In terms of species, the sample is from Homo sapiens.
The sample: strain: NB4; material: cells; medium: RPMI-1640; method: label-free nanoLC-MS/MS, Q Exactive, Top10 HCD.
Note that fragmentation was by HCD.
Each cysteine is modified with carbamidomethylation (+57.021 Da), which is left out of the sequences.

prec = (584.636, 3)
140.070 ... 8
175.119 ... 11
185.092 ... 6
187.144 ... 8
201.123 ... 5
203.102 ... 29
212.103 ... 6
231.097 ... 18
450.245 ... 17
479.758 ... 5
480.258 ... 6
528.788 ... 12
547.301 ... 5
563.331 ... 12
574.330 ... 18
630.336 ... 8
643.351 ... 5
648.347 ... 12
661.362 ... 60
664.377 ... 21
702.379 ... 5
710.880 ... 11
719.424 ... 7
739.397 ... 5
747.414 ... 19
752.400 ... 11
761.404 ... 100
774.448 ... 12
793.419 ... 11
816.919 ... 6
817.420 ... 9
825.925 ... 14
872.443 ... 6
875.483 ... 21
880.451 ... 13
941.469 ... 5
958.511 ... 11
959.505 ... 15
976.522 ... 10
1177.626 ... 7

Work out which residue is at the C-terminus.
Residue: arginine (R).

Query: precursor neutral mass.
The m/z less the proton mass (1.00728), all multiplied by 3, is 1750.886 Da.

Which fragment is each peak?
761.40: y13^2+ | 203.10: a2 | 664.38: y5 | 231.10: b2 | 450.25: y3 | 825.93: y14^2+ | 880.45: y7 | 563.33: y4 | 793.42: y6 | 752.40: y13-H2O^2+ | 175.12: y1 | 710.88: y12^2+ | 817.42: y14-H2O^2+ M+1 | 1177.63: y10 | 185.09: internal PS | 872.44: b8 | 816.92: y14-H2O^2+ | 941.47: b9-H2O | 201.12: internal SL

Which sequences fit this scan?
TETSRPSLSETLFQR - 0.99